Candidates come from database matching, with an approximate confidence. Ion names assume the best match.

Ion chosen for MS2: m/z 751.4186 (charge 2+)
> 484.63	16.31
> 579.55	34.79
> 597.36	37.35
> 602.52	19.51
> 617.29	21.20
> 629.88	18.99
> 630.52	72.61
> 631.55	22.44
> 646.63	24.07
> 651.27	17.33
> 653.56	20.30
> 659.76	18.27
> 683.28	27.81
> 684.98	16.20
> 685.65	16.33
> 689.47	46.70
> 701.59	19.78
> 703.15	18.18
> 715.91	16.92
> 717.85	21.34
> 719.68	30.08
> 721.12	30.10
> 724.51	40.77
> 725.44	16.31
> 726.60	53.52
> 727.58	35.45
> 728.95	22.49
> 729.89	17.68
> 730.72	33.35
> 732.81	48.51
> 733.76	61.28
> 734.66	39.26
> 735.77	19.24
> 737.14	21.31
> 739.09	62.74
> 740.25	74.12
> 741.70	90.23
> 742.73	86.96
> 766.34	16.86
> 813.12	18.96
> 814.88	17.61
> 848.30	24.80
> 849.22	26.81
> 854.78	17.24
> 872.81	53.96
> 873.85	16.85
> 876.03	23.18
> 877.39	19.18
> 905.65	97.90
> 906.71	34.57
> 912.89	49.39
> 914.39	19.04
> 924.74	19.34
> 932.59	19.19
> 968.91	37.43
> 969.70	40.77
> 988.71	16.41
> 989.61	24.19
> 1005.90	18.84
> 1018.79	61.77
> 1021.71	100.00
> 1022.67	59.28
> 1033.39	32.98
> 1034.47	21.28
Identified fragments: y6 630.52 | y8 +FQ 905.65 | y9 +L 1018.79 | b5 484.63 | b8 +LFQ 872.81 | b9 +P 969.70 | b6-H2O 579.55 | b8-H2O 854.78 | y6 13C 631.55 | b8 13C 873.85 | y8 13C 906.71
Putative IDs:
1. GTVLLLFQPAEEGK - 0.90
Modified residues: none; Precursor error: +2.6 ppm; Matched intensity: 22%; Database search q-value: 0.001; Observed mass: 1500.823 Da; Order not shown by the fragments: G1-L5, F7-Q8, A10-K14

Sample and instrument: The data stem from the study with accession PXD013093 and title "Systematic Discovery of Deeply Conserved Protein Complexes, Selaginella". Sample origin: Selaginella moellendorffii. Conditions of this sample: run type: fraction series; material: green tissue; extract: native protein extract, size exclusion chromatography; fraction: SEC fraction 05. Enzyme: trypsin. Data acquired on Orbitrap Fusion Lumos. Fragments were measured at unit resolution, so match them within 0.5 m/z.